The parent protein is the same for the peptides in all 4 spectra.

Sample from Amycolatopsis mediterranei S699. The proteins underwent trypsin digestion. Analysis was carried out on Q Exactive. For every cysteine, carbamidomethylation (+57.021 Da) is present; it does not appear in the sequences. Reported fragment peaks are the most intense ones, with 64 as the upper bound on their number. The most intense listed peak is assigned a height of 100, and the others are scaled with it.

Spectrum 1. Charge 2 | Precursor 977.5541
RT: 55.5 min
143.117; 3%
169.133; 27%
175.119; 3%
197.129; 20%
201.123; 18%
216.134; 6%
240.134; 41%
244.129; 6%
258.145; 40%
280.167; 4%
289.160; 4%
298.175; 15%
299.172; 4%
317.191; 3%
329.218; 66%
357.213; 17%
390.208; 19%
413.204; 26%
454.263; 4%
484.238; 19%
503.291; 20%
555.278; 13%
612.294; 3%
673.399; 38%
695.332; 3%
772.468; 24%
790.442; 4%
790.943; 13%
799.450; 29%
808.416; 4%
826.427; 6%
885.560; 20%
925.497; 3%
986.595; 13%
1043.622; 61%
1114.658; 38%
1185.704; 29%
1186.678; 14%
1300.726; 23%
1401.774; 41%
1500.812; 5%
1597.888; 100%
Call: ISGVPVTDAAGTLVGIITNR, probability 99%
Explained peaks: 169.133 VP-28 internal, 175.119 y1, 197.129 VP internal, 201.123 b2, 240.134 b3-18, 244.129 SGV internal, 258.145 b3, 280.167 PVT-18 internal, 289.160 y2, 298.175 PVT internal, 329.218 a4, 357.213 b4, 390.208 y3, 413.204 PVTD internal, 454.263 b5, 484.238 PVTDA internal, 503.291 y4, 555.278 PVTDAA internal, 673.399 y6, 772.468 y7, 790.442 y16-18^2, 790.943 y16-17^2, 799.450 y16^2, 885.560 y8, 986.595 y9, 1043.622 y10, 1114.658 y11, 1185.704 y12, 1300.726 y13, 1401.774 y14, 1597.888 y16

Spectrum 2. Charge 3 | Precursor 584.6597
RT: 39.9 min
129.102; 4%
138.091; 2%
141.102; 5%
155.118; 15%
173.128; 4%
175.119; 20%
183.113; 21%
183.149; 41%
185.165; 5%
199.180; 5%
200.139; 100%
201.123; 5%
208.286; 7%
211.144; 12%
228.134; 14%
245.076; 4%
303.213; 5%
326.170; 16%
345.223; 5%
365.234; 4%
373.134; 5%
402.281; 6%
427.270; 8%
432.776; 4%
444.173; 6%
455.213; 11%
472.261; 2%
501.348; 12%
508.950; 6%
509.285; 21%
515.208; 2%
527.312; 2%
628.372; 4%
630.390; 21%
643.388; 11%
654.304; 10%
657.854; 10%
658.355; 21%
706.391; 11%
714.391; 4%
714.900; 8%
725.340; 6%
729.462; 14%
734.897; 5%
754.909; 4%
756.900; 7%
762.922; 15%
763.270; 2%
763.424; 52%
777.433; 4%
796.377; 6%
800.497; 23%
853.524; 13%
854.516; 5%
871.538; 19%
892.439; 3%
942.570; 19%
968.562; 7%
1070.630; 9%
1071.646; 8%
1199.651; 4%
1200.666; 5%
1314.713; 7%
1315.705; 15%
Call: NLPIDEQAAAVEVVKR, probability 99%
Explained peaks: 175.119 y1, 183.149 LP-28 internal, 200.139 a2, 211.144 LP internal, 228.134 b2, 245.076 DE internal, 303.213 y2, 326.170 PID internal, 365.234 y6^2, 373.134 DEQ internal, 402.281 y3, 427.270 y8-18^2, 444.173 DEQA internal, 455.213 PIDE internal, 501.348 y4, 508.950 y14^3, 630.390 y5, 654.304 PIDEQA internal, 657.854 y12^2, 714.391 y13^2, 729.462 y6, 762.922 y14^2, 800.497 y7, 853.524 y8-18, 854.516 y8-17, 871.538 y8, 942.570 y9, 1070.630 y10

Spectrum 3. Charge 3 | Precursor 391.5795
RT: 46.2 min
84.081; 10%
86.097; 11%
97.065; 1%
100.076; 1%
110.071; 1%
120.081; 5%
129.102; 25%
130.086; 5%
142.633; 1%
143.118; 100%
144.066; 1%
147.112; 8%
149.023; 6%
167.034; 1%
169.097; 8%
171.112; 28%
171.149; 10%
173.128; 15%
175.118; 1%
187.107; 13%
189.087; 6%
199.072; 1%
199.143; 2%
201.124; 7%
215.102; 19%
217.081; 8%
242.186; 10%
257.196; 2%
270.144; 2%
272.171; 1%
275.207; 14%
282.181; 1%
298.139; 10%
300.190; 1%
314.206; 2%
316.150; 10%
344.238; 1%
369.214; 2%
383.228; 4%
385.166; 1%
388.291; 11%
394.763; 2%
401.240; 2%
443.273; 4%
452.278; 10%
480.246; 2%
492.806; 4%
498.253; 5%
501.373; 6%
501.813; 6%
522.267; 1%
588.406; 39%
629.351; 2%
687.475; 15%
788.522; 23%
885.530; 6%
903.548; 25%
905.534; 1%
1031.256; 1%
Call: AVVDTVSLLKK, probability 99%
Explained peaks: 84.081 immonium K-17, 86.097 immonium L/I, 129.102 y1-18, 130.086 y1-17, 143.118 a2, 147.112 y1, 169.097 VS-18 internal, 171.112 b2, 171.149 VV-28 internal, 173.128 TV-28 internal, 187.107 VS internal, 189.087 DT-28 internal, 199.072 DT-18 internal, 199.143 VV internal, 201.124 TV internal, 215.102 VD internal, 217.081 DT internal, 242.186 a3, 257.196 y2-18, 275.207 y2, 282.181 VSL-18 internal, 298.139 VDT-18 internal, 300.190 VSL internal, 314.206 SLL internal, 316.150 VDT internal, 344.238 y6^2, 388.291 y3, 394.763 y7^2, 401.240 TVSL internal, 443.273 y8-18^2, 452.278 y8^2, 492.806 y9-18^2, 501.373 y4, 501.813 y9^2, 588.406 y5, 687.475 y6, 788.522 y7, 885.530 y8-18, 903.548 y8

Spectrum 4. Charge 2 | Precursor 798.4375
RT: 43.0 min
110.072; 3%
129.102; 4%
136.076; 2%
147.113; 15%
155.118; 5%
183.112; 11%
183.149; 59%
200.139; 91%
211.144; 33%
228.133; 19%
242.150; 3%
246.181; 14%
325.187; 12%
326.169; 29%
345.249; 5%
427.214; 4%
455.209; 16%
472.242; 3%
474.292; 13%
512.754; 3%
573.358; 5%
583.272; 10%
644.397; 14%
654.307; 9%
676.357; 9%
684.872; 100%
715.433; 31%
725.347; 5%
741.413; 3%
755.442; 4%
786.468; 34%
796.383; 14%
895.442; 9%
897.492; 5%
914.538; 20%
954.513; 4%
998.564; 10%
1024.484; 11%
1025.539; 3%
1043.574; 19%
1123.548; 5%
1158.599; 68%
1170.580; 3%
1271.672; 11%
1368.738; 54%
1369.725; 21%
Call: NLPIDEQAAAVEVVK, probability 99%
Explained peaks: 129.102 y1-18, 147.113 y1, 183.149 LP-28 internal, 200.139 a2, 211.144 LP internal, 228.133 b2, 242.150 AAV internal, 246.181 y2, 325.187 b3, 326.169 PID internal, 345.249 y3, 474.292 y4, 573.358 y5, 583.272 PIDEQ internal, 644.397 y6, 654.307 PIDEQA internal, 676.357 y13-17^2, 684.872 y13^2, 715.433 y7, 741.413 y14^2, 786.468 y8, 914.538 y9, 1043.574 y10, 1158.599 y11, 1271.672 y12, 1368.738 y13

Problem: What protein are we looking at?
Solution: Inosine-5'-monophosphate dehydrogenase (guaB, A0A9R0NRH9).

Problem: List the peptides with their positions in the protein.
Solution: NLPIDEQAAAVEVVK (83-97), NLPIDEQAAAVEVVKR (83-98), ISGVPVTDAAGTLVGIITNR (128-147), AVVDTVSLLKK (265-275).

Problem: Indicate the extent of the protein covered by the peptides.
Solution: Coverage 9% (47/503 residues).